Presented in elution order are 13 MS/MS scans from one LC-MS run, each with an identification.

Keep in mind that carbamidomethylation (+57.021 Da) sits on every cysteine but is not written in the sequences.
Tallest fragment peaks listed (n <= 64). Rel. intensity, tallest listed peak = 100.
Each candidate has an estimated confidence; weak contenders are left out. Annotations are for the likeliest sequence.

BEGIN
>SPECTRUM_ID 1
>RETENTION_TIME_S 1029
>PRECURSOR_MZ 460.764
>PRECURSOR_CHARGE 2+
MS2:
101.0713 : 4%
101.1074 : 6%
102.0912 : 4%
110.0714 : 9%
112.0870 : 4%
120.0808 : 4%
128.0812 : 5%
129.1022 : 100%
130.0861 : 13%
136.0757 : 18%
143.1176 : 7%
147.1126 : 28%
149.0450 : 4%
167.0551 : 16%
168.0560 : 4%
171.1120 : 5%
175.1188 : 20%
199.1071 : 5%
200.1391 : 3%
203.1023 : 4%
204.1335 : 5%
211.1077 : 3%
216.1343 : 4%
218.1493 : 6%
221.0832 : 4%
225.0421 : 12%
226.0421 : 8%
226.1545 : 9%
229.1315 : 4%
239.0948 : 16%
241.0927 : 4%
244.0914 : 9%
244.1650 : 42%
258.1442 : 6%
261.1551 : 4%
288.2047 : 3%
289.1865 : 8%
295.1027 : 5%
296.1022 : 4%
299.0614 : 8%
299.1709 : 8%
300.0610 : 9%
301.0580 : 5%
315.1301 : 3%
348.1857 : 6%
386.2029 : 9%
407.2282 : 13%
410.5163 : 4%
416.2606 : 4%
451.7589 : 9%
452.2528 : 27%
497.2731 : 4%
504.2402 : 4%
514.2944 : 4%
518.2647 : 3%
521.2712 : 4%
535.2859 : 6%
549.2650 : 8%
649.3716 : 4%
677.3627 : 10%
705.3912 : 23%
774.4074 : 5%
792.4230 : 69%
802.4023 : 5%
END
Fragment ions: y1 = 147.1126, y2 = 244.1650, y3 = 407.2282, y4 = 535.2859, y6 = 705.3912, y7 = 792.4230, b2 = 216.1343, b5 = 514.2944, b6 = 677.3627, b7 = 774.4074, y1-H2O = 129.1022, y1-NH3 = 130.0861, y2-H2O = 226.1545, y4-NH3 = 518.2647, b2-NH3 = 199.1071, b5-NH3 = 497.2731, a1 = 101.1074, p-H2O++ = 451.7589, p-NH3++ = 452.2528, internal-GI-CO = 143.1176, internal-GI = 171.1120, internal-SGI = 258.1442, internal-GIQ = 299.1709, internal-SGIQ = 386.2029, immonium Q = 101.0713, immonium Y = 136.0757
Possible sequences:
* KSGIQYPK (confidence 0.99)
Formula: C42H69N11O12; Intensity explained: 65%; From protein: Glutathione S-transferase 3, mitochondrial (AXG93_4295s1840, A0A176WAM9); Position in protein: 88-95

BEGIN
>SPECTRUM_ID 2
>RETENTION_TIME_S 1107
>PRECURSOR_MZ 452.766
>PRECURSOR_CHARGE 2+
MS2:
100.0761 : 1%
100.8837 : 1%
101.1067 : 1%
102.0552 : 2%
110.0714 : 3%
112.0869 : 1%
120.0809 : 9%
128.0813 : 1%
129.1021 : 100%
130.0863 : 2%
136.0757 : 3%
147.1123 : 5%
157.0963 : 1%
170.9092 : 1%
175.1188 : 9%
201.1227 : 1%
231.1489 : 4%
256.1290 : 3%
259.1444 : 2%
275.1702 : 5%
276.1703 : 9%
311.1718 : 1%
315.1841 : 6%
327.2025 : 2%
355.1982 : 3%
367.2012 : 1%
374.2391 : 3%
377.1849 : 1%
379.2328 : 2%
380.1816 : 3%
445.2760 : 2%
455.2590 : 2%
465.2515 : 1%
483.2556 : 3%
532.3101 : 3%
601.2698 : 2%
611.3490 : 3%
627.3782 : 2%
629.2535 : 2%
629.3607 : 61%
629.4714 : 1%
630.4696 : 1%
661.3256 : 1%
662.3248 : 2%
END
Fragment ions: y1 = 147.1123, y3 = 275.1702, y4 = 374.2391, y5 = 445.2760, y6 = 532.3101, y7 = 629.3607, y7++ = 315.1841, y8++ = 379.2328, b2 = 276.1703, y1-H2O = 129.1021, y1-NH3 = 130.0863, y2-NH3 = 201.1227, y7-H2O = 611.3490, b2-NH3 = 259.1444, internal-VG = 157.0963, internal-PSA = 256.1290, internal-PSAV = 355.1982, internal-PSAVGA = 483.2556, immonium K = 101.1067, immonium F = 120.0809
Possible sequences:
* FKPSAVGAK (confidence 0.99)
Formula: C42H69N11O11; Intensity explained: 82%; From protein: Uncharacterized protein (AXG93_509s1020, A0A679DY22); Position in protein: 250-258

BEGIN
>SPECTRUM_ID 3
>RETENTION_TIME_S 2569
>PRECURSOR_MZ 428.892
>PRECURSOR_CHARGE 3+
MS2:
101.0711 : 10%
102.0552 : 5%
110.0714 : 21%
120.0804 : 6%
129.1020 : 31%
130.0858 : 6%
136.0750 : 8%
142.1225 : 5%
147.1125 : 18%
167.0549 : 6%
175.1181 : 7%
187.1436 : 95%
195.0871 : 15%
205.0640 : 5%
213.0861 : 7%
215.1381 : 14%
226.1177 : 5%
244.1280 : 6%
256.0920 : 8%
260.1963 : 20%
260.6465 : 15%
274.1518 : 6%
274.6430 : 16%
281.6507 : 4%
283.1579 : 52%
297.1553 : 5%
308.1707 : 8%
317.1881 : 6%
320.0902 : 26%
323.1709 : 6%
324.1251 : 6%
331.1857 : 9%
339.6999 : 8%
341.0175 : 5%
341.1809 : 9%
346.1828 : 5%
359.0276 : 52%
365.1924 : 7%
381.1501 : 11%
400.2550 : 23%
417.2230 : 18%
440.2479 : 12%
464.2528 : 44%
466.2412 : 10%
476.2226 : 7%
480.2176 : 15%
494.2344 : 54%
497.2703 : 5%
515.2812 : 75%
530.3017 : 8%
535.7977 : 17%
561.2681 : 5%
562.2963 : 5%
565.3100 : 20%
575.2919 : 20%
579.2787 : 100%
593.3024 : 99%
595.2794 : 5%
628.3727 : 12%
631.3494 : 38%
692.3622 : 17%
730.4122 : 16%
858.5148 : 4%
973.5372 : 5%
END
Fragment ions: y1 = 147.1125, y2 = 260.1963, y4 = 464.2528, y5 = 579.2787, y6 = 692.3622, b3 = 308.1707, b4 = 365.1924, b5 = 494.2344, b6 = 593.3024, b6++ = 297.1553, y1-H2O = 129.1020, y1-NH3 = 130.0858, y4-CH4SO = 400.2550, y5-CH4SO = 515.2812, y5-H2O = 561.2681, b5-H2O = 476.2226, b6-H2O = 575.2919, a5 = 466.2412, a6 = 565.3100, internal-DGM(+15.99) = 320.0902, internal-GHGE = 381.1501, immonium E = 102.0552, immonium H = 110.0714
Possible sequences:
* LGHGEVLDGM(+15.99)IK (confidence 0.99)
Formula: C55H93N15O18S; Intensity explained: 53%

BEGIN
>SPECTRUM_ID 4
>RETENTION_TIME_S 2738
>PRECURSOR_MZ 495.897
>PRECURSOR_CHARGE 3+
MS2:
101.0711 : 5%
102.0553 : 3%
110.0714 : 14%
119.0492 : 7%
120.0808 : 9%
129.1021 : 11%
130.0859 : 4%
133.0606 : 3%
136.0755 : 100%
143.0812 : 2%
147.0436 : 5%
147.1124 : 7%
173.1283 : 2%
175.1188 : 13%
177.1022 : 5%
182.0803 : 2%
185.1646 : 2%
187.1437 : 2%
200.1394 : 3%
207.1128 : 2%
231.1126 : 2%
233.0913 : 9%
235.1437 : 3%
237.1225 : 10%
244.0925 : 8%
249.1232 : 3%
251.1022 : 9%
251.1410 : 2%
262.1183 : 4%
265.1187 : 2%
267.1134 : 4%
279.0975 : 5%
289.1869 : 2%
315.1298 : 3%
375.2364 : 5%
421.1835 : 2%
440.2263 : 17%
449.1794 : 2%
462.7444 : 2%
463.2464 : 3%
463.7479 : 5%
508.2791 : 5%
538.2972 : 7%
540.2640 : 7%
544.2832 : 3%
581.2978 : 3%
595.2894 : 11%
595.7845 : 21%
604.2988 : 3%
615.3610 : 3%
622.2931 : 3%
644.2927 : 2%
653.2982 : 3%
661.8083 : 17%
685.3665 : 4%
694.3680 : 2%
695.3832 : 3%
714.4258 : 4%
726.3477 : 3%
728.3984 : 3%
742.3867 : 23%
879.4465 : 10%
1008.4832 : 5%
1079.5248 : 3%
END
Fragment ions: y1 = 175.1188, y3 = 375.2364, y4 = 538.2972, y5 = 685.3665, y6 = 742.3867, y7 = 879.4465, y7++ = 440.2263, y8 = 1008.4832, y9 = 1079.5248, y9++ = 540.2640, y10++ = 604.2988, y11++ = 661.8083, b2 = 279.0975, y10-H2O++ = 595.2894, y10-NH3++ = 595.7845, y11-NH3++ = 653.2982, a2 = 251.1022, internal-YT-CO = 237.1225, internal-DQ = 244.0925, internal-YT = 265.1187, internal-DQA = 315.1298, immonium Q = 101.0711, immonium E = 102.0553, immonium H = 110.0714, immonium F = 120.0808, immonium Y = 136.0755
Possible sequences:
* YDQAEHGFYTVR (confidence 0.99)
Formula: C67H92N18O21; Intensity explained: 70%; From protein: Alpha/beta hydrolase fold-3 domain-containing protein (AXG93_2139s1090, A0A176WMT4); Position in protein: 455-466

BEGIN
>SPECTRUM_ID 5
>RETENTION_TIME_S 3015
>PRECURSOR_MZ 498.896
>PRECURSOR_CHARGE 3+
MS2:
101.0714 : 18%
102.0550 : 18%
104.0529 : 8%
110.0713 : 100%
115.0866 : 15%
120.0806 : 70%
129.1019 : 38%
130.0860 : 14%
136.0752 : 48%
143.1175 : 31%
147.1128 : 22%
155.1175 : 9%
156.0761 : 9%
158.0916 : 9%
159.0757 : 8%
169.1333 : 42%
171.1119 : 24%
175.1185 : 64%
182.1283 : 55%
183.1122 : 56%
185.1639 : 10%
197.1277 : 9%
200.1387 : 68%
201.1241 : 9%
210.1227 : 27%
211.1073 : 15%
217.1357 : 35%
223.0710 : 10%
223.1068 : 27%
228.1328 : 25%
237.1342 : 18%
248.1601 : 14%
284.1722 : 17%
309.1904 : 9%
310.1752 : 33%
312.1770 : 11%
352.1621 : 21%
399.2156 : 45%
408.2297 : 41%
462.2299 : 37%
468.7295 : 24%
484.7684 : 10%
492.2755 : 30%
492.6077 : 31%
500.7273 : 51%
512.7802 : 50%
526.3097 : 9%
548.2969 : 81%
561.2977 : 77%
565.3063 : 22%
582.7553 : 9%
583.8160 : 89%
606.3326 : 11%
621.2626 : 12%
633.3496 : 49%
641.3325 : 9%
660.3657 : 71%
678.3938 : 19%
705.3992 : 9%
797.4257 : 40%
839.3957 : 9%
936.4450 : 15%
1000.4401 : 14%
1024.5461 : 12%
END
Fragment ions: y1 = 175.1185, y2 = 312.1770, y4 = 526.3097, y5 = 641.3325, y8 = 1000.4401, y8++ = 500.7273, y1-NH3 = 158.0916, y3-NH3 = 408.2297, y7-CH4SO = 839.3957, y8-CH4SO = 936.4450, y8-CH4SO++ = 468.7295, a2 = 217.1357, immonium M = 104.0529, immonium H = 110.0713, immonium Y = 136.0752
Possible sequences:
* IMSYPDM(+15.99)DTLHR (confidence 0.90)
Formula: C63H99N17O21S2; Intensity explained: 24%

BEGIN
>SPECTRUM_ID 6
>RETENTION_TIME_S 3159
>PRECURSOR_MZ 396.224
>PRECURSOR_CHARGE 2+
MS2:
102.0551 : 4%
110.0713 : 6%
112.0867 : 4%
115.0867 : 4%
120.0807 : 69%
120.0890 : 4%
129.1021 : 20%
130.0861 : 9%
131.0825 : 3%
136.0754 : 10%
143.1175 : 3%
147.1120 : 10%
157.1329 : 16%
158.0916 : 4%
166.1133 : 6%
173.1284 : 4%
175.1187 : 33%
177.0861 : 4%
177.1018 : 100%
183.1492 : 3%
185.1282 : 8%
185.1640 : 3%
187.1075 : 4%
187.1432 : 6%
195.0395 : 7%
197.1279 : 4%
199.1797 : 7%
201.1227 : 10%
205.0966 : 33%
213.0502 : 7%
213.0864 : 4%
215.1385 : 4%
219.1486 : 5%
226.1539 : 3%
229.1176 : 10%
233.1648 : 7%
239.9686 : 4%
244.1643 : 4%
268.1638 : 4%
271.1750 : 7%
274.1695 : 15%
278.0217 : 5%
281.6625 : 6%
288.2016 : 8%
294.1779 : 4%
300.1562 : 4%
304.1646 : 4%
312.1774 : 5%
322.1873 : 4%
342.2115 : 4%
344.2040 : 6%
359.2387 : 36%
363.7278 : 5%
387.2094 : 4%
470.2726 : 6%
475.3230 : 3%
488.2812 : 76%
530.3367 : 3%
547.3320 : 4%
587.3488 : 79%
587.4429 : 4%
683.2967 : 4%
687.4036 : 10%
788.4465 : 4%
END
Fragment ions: y1 = 175.1187, y2 = 288.2016, y3 = 359.2387, y4 = 488.2812, y5 = 587.3488, y5++ = 294.1779, b2 = 205.0966, b3 = 304.1646, y1-NH3 = 158.0916, y2-NH3 = 271.1750, y3-NH3 = 342.2115, y4-H2O = 470.2726, a2 = 177.1018, internal-AL-CO = 157.1329, internal-AL = 185.1282, internal-VE-CO = 201.1227, internal-VE = 229.1176, internal-VEA = 300.1562, immonium E = 102.0551, immonium R-NH3 = 112.0867, immonium F = 120.0807
Possible sequences:
* GFVEALR (confidence 0.98)
Formula: C36H58N10O10; Intensity explained: 68%; From protein: Fe2OG dioxygenase domain-containing protein (AXG93_4448s1290, A0A176VCU7); Position in protein: 307-313

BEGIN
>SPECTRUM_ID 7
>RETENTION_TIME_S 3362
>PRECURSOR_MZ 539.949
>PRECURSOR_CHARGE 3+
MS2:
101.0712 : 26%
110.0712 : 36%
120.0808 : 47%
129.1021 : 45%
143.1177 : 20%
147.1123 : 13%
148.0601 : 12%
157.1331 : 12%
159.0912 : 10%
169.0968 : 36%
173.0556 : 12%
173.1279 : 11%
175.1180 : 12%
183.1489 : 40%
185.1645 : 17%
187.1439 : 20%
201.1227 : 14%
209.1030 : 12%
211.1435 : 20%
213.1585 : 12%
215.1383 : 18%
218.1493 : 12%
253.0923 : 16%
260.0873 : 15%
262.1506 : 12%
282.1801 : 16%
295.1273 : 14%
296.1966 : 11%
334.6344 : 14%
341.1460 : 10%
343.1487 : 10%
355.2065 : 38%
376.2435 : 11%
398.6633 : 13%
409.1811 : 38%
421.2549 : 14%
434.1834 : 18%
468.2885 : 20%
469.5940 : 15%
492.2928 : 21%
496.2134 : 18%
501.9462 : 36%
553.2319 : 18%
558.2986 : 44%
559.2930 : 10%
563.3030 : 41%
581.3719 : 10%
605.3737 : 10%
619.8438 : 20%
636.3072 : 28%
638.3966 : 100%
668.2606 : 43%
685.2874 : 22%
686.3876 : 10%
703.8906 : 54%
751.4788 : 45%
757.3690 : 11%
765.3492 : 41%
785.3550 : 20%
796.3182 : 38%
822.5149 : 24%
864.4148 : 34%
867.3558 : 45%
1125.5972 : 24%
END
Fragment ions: y1 = 147.1123, y2 = 218.1493, y3 = 355.2065, y4 = 468.2885, y5 = 581.3719, y6 = 638.3966, y7 = 751.4788, y7++ = 376.2435, y8 = 822.5149, b2 = 253.0923, b4 = 409.1811, b5 = 496.2134, b6 = 553.2319, b7 = 668.2606, b7++ = 334.6344, b8 = 796.3182, b8++ = 398.6633, b9 = 867.3558, b9++ = 434.1834, y1-H2O = 129.1021, y2-NH3 = 201.1227, internal-SGD = 260.0873, internal-GLIH = 421.2549, immonium Q = 101.0712, immonium H = 110.0712
Possible sequences:
* HDGVSGDQALGLIHAK (confidence 0.99)
Formula: C69H112N22O23; Intensity explained: 45%; From protein: Uncharacterized protein (Mp_6g08130, A0AAF6BPS2); Position in protein: 378-393

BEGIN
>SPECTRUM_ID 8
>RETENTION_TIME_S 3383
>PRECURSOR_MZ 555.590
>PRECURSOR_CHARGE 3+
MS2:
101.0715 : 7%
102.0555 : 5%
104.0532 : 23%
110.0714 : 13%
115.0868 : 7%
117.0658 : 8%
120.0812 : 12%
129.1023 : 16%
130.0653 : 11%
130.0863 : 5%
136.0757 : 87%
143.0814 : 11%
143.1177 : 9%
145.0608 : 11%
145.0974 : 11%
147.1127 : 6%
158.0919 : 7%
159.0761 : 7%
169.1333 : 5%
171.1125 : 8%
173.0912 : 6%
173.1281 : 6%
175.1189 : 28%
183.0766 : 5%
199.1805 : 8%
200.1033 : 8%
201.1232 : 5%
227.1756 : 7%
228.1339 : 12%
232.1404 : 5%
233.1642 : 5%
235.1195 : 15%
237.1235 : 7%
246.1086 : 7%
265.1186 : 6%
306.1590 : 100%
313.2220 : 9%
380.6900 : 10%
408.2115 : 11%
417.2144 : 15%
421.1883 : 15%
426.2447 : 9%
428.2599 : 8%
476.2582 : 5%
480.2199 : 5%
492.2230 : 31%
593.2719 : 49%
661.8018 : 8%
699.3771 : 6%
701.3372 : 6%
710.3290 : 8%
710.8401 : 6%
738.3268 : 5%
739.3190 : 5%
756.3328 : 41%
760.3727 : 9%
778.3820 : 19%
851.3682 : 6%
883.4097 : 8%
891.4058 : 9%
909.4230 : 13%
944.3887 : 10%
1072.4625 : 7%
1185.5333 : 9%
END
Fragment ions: y1 = 175.1189, y2 = 306.1590, y3 = 421.1883, y4 = 492.2230, y5 = 593.2719, y6 = 756.3328, y8 = 944.3887, y9 = 1072.4625, y10 = 1185.5333, y11++ = 661.8018, y12++ = 710.3290, b2 = 145.0608, b3 = 246.1086, b5 = 480.2199, b8 = 778.3820, b9 = 909.4230, y1-NH3 = 158.0919, y6-H2O = 738.3268, b8-H2O = 760.3727, b8-H2O++ = 380.6900, b9-H2O = 891.4058, a2 = 117.0658, internal-TA-CO = 145.0974, internal-GT = 159.0761, internal-TA = 173.0912, internal-PH = 235.1195, internal-YT-CO = 237.1235, internal-YT = 265.1186, internal-PHLQ = 476.2582, immonium Q = 101.0715, immonium M = 104.0532, immonium H = 110.0714, immonium Y = 136.0757
Possible sequences:
* SGTPHLQGMYTADMR (confidence 0.99)
Formula: C69H109N21O23S2; Intensity explained: 71%; From protein: Serine aminopeptidase S33 domain-containing protein (AXG93_3137s1070, A0A176W3S4); Position in protein: 443-457

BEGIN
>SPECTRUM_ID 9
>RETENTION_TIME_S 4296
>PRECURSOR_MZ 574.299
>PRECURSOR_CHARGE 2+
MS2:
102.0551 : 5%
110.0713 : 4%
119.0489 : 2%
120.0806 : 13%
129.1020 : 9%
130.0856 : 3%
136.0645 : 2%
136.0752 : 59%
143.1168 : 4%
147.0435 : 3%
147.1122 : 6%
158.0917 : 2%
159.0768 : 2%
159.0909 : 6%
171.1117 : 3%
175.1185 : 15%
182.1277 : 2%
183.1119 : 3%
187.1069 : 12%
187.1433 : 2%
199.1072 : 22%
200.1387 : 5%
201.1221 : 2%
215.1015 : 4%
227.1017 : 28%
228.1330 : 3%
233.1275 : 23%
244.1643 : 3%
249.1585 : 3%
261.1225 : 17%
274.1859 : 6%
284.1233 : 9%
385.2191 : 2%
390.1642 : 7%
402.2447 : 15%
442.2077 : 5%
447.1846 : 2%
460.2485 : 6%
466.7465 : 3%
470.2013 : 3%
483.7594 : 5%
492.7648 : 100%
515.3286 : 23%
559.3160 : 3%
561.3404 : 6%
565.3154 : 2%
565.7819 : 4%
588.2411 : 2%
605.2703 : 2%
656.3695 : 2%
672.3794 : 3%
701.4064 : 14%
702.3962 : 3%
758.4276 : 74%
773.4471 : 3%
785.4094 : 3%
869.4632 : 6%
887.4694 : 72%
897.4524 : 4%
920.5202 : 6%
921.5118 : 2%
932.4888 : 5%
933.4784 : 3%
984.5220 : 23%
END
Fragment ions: y1 = 175.1185, y2 = 274.1859, y3 = 402.2447, y4 = 515.3286, y5 = 701.4064, y6 = 758.4276, y7 = 887.4694, y8 = 984.5220, y8++ = 492.7648, b2 = 261.1225, b3 = 390.1642, b4 = 447.1846, y1-NH3 = 158.0917, y3-NH3 = 385.2191, y7-H2O = 869.4632, y8-H2O++ = 483.7594, a2 = 233.1275, p-NH3++ = 565.7819, internal-PE-CO = 199.1072, internal-QV-CO = 200.1387, internal-PE = 227.1017, internal-QV = 228.1330, internal-PEG = 284.1233, internal-PEGW = 470.2013, immonium E = 102.0551, immonium Y = 136.0752, immonium W = 159.0909
Possible sequences:
* YPEGWIQVR (confidence 0.99)
Formula: C54H78N14O14; Intensity explained: 79%; From protein: PsbP C-terminal domain-containing protein (AXG93_1881s1140, A0A176W5A0); Position in protein: 103-111

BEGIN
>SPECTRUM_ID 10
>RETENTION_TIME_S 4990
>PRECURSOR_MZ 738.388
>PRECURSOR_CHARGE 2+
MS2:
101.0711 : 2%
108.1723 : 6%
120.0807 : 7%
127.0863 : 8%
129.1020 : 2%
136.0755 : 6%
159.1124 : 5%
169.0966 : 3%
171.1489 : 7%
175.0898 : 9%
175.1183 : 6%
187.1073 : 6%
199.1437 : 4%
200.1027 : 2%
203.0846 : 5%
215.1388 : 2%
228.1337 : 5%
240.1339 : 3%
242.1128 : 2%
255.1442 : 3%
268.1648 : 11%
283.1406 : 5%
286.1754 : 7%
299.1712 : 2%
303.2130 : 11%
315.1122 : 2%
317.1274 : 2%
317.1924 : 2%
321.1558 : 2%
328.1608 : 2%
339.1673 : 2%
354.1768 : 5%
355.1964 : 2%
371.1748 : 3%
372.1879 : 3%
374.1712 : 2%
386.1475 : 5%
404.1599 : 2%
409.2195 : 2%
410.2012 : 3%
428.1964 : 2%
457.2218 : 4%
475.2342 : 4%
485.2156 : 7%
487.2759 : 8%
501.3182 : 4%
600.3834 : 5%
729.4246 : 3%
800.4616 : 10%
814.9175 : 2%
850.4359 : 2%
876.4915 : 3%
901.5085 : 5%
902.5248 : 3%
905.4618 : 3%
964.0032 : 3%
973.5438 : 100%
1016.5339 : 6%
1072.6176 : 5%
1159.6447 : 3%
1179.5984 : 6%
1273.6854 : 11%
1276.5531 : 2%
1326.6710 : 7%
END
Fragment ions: y1 = 175.1183, y3 = 317.1924, y5 = 501.3182, y6 = 600.3834, y7 = 729.4246, y8 = 876.4915, y9 = 973.5438, y9++ = 487.2759, y10 = 1072.6176, y11 = 1159.6447, y13 = 1273.6854, b2 = 203.0846, b4 = 317.1274, b5 = 404.1599, b5-H2O = 386.1475, b6-H2O = 485.2156, a2 = 175.0898, internal-SV-CO = 159.1124, internal-SV-H2O = 169.0966, internal-SV = 187.1073, internal-PFE = 374.1712, immonium F = 120.0807
Possible sequences:
* AMGGSVPFEVALAAR (confidence 0.99)
Formula: C65H106N18O19S; Intensity explained: 54%; From protein: phosphoserine phosphatase (AXG93_3217s1560, A0A176VWF6); Position in protein: 134-148

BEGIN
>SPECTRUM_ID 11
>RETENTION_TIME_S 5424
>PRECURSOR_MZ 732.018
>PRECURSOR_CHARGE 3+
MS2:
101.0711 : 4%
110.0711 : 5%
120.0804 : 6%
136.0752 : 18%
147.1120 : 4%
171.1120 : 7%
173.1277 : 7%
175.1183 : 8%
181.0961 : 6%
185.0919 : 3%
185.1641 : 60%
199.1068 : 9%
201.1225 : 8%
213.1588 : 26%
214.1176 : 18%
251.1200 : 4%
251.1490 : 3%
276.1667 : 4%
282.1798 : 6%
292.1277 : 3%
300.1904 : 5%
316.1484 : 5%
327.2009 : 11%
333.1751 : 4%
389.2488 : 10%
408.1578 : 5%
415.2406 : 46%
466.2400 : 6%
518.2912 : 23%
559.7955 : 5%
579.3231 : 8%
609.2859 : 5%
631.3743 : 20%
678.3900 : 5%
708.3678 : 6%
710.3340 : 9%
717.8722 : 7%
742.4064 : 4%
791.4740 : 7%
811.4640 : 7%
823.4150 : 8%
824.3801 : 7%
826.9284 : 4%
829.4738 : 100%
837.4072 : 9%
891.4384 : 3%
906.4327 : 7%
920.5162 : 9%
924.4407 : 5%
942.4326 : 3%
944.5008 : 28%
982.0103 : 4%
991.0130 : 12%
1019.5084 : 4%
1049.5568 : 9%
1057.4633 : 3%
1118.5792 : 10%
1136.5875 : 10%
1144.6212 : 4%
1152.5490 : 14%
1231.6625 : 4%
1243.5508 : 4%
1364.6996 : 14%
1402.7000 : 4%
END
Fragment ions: y1 = 147.1120, y3 = 333.1751, y5 = 609.2859, y6 = 710.3340, y7 = 823.4150, y11 = 1243.5508, b2 = 214.1176, b3 = 327.2009, y3-NH3 = 316.1484, immonium Q = 101.0711, immonium F = 120.0804, immonium Y = 136.0752
Possible sequences:
* VNLLGYYQDASM(+15.99)LTFEGEK (confidence 0.90)
Formula: C98H148N22O33S; Intensity explained: 14%
Apparently also in the isolation window: VLSLQHLEESLDPTIELTR (3+), giving y1 = 175.1183, b2 = 213.1588, y2 = 276.1667, b3 = 300.1904, y3 = 389.2488, y4 = 518.2912, y5 = 631.3743, b6 = 678.3900, b7 = 791.4740, y7 = 829.4738, b8 = 920.5162, y8 = 944.5008, b9 = 1049.5568, b10 = 1136.5875, y10 = 1144.6212, b12 = 1364.6996, y12 = 1402.7000

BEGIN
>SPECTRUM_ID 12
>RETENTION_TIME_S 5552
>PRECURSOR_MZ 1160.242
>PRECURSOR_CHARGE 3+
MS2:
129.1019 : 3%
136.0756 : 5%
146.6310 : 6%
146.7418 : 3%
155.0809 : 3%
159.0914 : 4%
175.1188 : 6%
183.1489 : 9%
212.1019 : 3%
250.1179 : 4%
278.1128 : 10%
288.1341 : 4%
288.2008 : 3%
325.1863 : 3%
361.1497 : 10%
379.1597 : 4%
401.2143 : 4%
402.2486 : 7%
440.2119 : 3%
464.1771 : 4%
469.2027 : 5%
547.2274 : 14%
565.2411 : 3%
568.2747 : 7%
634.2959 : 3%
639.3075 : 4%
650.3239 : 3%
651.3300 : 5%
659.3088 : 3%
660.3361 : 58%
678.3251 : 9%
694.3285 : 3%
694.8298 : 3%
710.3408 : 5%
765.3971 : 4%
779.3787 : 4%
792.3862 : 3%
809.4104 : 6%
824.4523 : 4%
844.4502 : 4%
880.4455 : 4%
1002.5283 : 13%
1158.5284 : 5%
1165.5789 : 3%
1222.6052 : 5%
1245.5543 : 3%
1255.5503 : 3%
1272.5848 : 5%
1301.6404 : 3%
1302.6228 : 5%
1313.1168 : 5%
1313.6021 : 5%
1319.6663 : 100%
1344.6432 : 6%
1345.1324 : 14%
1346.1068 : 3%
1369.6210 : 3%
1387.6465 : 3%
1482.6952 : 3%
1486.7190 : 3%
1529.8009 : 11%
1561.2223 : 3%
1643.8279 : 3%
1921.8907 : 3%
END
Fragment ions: y1 = 175.1188, y2 = 288.2008, y3 = 402.2486, y7 = 844.4502, y9 = 1002.5283, y10 = 1165.5789, y11 = 1222.6052, y12 = 1319.6663, y12++ = 660.3361, y14 = 1529.8009, y14++ = 765.3971, y15 = 1643.8279, b2 = 278.1128, b3 = 379.1597, b4 = 565.2411, b5 = 678.3251, b12 = 1387.6465, b13 = 1486.7190, y12-H2O = 1301.6404, y12-NH3 = 1302.6228, y12-H2O++ = 651.3300, b3-H2O = 361.1497, b4-H2O = 547.2274, a2 = 250.1179, a5 = 650.3239, internal-PG = 155.0809, internal-PN = 212.1019, internal-TW = 288.1341, internal-LPN = 325.1863, internal-TWL = 401.2143, internal-DNPI = 440.2119, internal-AYDN = 464.1771, internal-PNEQ = 469.2027, internal-PNEQVA = 639.3075, immonium Y = 136.0756, immonium W = 159.0914
Possible sequences:
* NYTWLPNEQVAAVAYDNPIPGYGTNNTINLR (confidence 0.99)
Formula: C156H232N42O49; Intensity explained: 73%

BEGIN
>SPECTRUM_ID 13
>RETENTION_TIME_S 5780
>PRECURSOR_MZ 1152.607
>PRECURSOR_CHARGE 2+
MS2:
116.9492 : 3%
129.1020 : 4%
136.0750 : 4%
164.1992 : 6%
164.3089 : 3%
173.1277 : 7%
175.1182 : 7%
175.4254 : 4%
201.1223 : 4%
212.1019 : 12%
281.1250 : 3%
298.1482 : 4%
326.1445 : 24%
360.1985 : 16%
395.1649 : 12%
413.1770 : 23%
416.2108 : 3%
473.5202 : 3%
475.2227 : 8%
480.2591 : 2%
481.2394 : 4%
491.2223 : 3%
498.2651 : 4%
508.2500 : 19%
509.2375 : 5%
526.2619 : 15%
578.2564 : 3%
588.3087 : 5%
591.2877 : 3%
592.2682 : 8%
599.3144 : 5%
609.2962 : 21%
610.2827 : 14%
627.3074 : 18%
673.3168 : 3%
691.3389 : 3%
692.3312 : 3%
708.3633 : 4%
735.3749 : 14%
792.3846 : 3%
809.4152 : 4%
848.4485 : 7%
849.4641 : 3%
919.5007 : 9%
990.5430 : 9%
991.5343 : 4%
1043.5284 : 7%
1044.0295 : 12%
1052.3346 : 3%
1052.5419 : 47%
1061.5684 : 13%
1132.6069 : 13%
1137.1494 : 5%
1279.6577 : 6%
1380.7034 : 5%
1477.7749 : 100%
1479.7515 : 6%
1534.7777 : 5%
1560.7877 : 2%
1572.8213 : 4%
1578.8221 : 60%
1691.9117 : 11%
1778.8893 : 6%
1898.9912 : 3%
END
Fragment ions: y1 = 175.1182, y3 = 360.1985, y4 = 475.2227, y5 = 588.3087, y6 = 735.3749, y7 = 848.4485, y8 = 919.5007, y9 = 990.5430, y10 = 1061.5684, y11 = 1132.6069, y12 = 1279.6577, y14 = 1477.7749, y15 = 1578.8221, y16 = 1691.9117, y20++ = 1052.5419, b2 = 201.1223, b5 = 526.2619, y20-H2O++ = 1043.5284, y20-NH3++ = 1044.0295, b5-H2O = 508.2500, b5-NH3 = 509.2375, b7-H2O = 708.3633, b8-H2O = 809.4152, a2 = 173.1277, a5 = 498.2651, internal-PN = 212.1019, internal-PNN = 326.1445, internal-PNNS = 413.1770, internal-NSIT = 416.2108, internal-PNNSIT = 627.3074
Possible sequences:
* TVPNNSITPTFAAAALFIDNAR (confidence 0.99)
Formula: C103H162N28O32; Intensity explained: 75%

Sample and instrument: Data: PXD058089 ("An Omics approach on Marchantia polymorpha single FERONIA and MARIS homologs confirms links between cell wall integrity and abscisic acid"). The sample was obtained from Marchantia polymorpha. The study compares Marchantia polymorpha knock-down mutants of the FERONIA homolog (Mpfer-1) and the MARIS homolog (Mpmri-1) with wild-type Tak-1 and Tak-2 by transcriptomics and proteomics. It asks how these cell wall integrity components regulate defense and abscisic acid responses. Recorded for this sample: run type: fraction series; material: thallus with rhizoids; pooled conditions: Tak-1, Tak-2, Mpfer-1, Mpmri-1; extract: strong cation exchange fractionation; fraction: SCX fraction 8. The peptides result from digestion with trypsin. Measured on Q Exactive Plus (HCD).